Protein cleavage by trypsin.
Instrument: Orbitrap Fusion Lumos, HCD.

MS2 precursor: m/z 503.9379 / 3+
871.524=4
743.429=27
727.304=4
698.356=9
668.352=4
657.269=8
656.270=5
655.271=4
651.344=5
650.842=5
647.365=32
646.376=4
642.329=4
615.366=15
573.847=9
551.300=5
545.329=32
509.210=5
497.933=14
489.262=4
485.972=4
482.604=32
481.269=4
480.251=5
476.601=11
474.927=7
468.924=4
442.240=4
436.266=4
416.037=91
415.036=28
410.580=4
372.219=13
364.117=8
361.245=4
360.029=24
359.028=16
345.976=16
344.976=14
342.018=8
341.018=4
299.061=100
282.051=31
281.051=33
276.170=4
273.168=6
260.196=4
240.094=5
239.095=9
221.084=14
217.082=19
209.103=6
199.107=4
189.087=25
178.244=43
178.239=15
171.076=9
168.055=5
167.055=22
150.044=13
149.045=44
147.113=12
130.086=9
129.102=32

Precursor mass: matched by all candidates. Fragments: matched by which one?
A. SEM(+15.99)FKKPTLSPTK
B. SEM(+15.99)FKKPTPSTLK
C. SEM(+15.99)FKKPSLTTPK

B; SEM(+15.99)FKKPTPSTLK. A count of matched b and y ions gives 12 for A, 14 for B and 10 for C.

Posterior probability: 99%
Peak labels: 129.102 -> y1-H2O; 130.086 -> y1-NH3; 147.113 -> y1; 189.087 -> a2; 217.082 -> b2; 260.196 -> y2; 273.168 -> y5^2; 361.245 -> y3; 364.117 -> b3; 372.219 -> y7^2; 436.266 -> y8^2; 474.927 -> y12^3; 482.604 -> parent-CH4SO^3; 497.933 -> parent-H2O^3; 545.329 -> y5; 551.300 -> int(M(+15.99)FKK); 573.847 -> y10^2; 615.366 -> y11-CH4SO^2; 646.376 -> y6; 647.365 -> y11^2; 743.429 -> y7; 871.524 -> y8